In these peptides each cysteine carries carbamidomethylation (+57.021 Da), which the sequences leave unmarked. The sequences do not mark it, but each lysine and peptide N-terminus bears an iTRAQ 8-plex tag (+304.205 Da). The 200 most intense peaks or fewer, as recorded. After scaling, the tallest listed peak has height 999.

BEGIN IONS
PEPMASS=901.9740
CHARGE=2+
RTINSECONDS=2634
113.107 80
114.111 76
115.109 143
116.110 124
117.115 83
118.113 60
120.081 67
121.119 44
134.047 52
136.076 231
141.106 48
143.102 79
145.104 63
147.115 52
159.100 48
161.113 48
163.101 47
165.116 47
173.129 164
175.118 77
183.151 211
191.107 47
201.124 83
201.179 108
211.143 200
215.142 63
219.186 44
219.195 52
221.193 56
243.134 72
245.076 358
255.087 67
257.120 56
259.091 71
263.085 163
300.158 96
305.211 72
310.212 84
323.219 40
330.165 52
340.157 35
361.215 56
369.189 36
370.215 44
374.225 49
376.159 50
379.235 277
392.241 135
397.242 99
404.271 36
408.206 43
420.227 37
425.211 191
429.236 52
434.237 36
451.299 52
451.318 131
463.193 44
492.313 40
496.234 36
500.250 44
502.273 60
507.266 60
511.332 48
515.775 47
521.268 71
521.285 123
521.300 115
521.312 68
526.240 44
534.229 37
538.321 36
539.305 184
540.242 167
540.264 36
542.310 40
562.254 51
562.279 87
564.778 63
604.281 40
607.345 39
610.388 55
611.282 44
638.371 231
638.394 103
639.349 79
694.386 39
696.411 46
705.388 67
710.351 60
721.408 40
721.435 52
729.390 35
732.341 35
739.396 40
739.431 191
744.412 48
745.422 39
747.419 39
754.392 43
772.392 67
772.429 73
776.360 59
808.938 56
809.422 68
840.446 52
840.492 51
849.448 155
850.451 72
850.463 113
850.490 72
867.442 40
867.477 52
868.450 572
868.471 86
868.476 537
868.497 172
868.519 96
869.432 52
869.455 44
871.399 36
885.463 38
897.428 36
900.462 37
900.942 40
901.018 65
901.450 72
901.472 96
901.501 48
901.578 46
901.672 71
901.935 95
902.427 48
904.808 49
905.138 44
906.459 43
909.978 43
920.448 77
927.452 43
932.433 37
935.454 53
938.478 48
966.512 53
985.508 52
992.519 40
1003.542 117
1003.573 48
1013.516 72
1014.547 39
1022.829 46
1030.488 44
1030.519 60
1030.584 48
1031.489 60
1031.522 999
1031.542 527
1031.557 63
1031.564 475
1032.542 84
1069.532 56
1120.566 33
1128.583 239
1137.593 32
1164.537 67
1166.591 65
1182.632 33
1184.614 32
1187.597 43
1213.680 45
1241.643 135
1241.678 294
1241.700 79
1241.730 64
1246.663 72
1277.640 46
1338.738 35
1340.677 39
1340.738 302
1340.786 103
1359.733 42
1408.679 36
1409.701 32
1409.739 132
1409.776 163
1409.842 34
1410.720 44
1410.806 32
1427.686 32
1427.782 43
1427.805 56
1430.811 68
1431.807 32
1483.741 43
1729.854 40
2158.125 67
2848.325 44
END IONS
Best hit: SFVTEYPIVSIED (prob. 0.99)
Chemical formula: C76[13C]7H127N16[15N]O27
Bond coverage: 12 of 12
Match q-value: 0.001
Precursor neutral mass: 1801.933 Da
Specificity: one end was not made by the enzyme
Order not fixed by the main ion series: none
Assigned peaks:
- tag reporter, 113.107
- tag reporter, 114.111
- tag reporter, 115.109
- tag reporter, 116.110
- tag reporter, 117.115
- tag reporter, 118.113
- tag reporter, 121.119
- y1, 134.047
- immonium Y, 136.076
- y2-H2O, 245.076
- y2, 263.085
- whole tag, 305.211
- int(PIV), 310.212
- int(VTE), 330.165
- b1, 392.241
- int(PIVS), 397.242
- int(VSIE), 429.236
- b2-H2O, 521.300
- b2, 539.305
- y5, 562.279
- a3, 610.388
- b3, 638.371
- b4-H2O, 721.408
- b4, 739.431
- y7-H2O, 754.392
- b5-H2O, 850.463
- b5, 868.471
- y8, 935.454
- a6, 1003.542
- b6-H2O, 1013.516
- b6, 1031.542
- b6 iso1, 1032.542
- b7, 1128.583
- a8, 1213.680
- b8, 1241.678
- b9, 1340.738
- b10-H2O, 1409.776
- b10, 1427.782

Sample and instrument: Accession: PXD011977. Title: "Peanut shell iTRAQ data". The sample comes from Arachis hypogaea. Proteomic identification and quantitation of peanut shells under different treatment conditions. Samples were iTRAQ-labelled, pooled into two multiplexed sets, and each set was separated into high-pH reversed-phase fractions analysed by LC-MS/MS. iTRAQ-labelled peptides pooled, fractionated by high-pH (pH 9.8) reversed-phase HPLC on a Prominence system, fractions analysed on a TripleTOF 5600. Conditions of this sample: run type: fraction series; material: shell; extract: high-pH reversed-phase peptide fraction; itraq channels: mixed treatment conditions. For digestion, trypsin was used. MS/MS acquired on TripleTOF 5600.